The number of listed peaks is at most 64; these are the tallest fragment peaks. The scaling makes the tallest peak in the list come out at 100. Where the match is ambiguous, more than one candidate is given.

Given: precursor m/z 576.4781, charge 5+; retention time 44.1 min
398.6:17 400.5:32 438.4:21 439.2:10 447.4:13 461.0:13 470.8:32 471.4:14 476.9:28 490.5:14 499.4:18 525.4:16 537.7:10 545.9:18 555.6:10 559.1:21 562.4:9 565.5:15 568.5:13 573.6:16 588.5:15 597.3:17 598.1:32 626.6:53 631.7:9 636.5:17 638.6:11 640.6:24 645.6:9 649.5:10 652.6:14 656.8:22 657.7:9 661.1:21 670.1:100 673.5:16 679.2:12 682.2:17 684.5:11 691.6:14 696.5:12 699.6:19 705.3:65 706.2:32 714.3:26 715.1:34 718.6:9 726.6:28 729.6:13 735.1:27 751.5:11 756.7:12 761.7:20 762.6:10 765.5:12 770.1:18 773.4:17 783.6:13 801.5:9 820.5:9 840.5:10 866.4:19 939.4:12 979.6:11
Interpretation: HGGM(ox)RDLHESGFSLSGSQIDDHVPKR
Match confidence: almost certain, 98%
Modified residues: oxidation on M4 | Chemical formula: C120H188N40O41S | Calculated monoisotopic mass: 2877.3576 Da | Mass error: -1.2 ppm | Matched intensity: 32% | Bonds covered: 12 of 25 | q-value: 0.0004 | Source protein: Dihydropyrimidinase-related protein 5 isoform X1 (DPYSL5, A0ABM5F8S4) | Protein's organism: Pogona vitticeps | Observed mass: 2877.354 Da | Order taken from the database: H1-H8, S10-F12, L14-S15, S17-Q18, P24-R26
Peak labels: y3 (400.5), y4 (499.4), y5 (636.5), y6 (751.5), y7 (866.4), y8 (979.6), y10 2+ (598.1), y11 2+ (626.6), y13 2+ (726.6), y14 2+ (770.1), b8 2+ (461.0), b9 2+ (525.4), b13 2+ (714.3), b6 or y12 2+ (670.1)

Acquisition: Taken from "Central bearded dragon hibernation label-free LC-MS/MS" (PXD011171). Species sampled: Pogona vitticeps. The digest was prepared with trypsin. The experiment used Orbitrap Fusion Lumos as its mass spectrometer. Low-resolution MS/MS; allow 0.5 m/z on fragment masses.